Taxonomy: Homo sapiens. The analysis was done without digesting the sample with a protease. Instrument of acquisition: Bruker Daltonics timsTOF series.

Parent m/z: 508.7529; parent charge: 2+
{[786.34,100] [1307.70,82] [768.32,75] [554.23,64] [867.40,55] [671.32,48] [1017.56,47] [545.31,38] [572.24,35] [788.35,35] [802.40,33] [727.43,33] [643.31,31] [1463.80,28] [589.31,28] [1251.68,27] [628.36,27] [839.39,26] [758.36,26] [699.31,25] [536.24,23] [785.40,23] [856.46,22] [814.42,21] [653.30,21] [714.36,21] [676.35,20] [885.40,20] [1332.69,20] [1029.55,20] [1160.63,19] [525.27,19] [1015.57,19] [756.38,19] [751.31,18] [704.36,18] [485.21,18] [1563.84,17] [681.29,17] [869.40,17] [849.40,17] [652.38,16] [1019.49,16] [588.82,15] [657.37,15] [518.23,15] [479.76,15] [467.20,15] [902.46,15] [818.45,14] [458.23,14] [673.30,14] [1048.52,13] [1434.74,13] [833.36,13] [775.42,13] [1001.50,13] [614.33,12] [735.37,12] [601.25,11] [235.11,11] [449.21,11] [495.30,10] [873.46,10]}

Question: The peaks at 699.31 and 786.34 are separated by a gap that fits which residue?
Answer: Between the peaks lies a gap of 87.03, matching serine (S), for which the residue mass is 87.03.

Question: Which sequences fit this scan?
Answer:
1. DVPHSYSVL (near certain, 99%)

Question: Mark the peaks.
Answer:
449.21: b(4)
485.21: internal PHSY
518.23: b(5)-H2O
536.24: b(5)
572.24: internal PHSYS
671.32: a(6)
681.29: b(6)-H2O
699.31: b(6)
768.32: b(7)-H2O
786.34: b(7)
802.40: y(7)
867.40: b(8)-H2O
885.40: b(8)
Probably mixed in: LDKLTGVFAPRPSTGPHKL [z=4] - b(6) 628.36, y(6) 652.38, b(7) 727.43, y(12) 1307.70, y(14) 1463.80